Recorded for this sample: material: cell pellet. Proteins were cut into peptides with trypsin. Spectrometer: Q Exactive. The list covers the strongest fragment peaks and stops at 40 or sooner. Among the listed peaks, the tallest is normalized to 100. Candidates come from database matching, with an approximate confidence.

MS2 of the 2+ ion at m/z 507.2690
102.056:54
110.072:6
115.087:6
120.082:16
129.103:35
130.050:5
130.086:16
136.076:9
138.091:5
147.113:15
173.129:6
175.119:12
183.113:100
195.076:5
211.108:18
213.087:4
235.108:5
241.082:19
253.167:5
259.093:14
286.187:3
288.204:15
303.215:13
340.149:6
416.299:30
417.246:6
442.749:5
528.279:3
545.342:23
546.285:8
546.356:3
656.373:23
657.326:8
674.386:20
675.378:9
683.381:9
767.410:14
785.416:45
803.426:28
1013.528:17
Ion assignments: [(147.113, "y1 +K"), (303.215, "y2 +R"), (416.299, "y3 +I"), (545.342, "y4 +E"), (674.386, "y5 +E"), (803.426, "y6 +E"), (211.108, "b2 +(pyro)-QV"), (340.149, "b3 +E"), (129.103, "y1-18"), (130.086, "y1-17"), (286.187, "y2-17"), (656.373, "y5-18"), (785.416, "y6-18"), (442.749, "y7-18^2+"), (183.113, "a2"), (1013.528, "p"), (241.082, "int EE-18"), (259.093, "int EE"), (528.279, "int EEIR"), (102.056, "E immonium")]
Call: (pyro)-QVEEEIRK (confidence 99%)
Modified residues: cyclisation to pyroglutamate on the N-terminus
Bond coverage: 6 of 7
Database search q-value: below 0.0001
Precursor neutral mass: 1012.523 Da
Order not fixed by the main ion series: Q1-V2